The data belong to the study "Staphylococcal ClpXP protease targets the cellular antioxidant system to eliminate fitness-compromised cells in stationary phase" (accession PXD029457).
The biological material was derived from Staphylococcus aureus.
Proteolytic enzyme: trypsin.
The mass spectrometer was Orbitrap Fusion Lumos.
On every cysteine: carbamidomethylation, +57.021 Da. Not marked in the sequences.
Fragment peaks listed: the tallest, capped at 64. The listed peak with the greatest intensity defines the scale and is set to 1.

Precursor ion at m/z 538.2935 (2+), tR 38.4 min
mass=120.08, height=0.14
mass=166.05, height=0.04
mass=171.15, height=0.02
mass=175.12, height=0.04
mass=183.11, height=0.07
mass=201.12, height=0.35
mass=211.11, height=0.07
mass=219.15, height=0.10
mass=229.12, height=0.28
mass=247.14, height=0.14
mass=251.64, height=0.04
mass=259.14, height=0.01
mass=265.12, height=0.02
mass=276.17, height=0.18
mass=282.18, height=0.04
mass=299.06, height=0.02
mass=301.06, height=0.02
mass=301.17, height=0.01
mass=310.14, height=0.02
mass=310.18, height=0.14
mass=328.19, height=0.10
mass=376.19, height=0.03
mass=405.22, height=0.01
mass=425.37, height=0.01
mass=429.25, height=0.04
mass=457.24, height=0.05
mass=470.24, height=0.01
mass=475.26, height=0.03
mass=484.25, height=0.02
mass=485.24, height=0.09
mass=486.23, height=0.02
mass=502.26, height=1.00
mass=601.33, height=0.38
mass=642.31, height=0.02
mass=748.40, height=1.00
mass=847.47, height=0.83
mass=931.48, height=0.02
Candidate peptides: {"EVVFVPETR": 0.99}
Modified residues: none; Formula: C49H78N12O15; Monoisotopic mass: 1074.5710 Da; Precursor error: +1.4 ppm; Bonds covered: 6 of 8; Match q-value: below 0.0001; Neutral mass: 1074.572 Da
Peaks accounted for: 120.08 F immonium, 175.12 y1, 201.12 a2, 211.11 b2-H2O, 219.15 internal-VF-CO, 229.12 b2, 247.14 internal-VF, 251.64 y4++, 259.14 y2-NH3, 276.17 y2, 301.17 y5++, 310.18 b3-H2O, 328.19 b3, 457.24 b4-H2O, 475.26 b4, 484.25 y4-H2O, 485.24 y4-NH3, 502.26 y4, 601.33 y5, 748.40 y6, 847.47 y7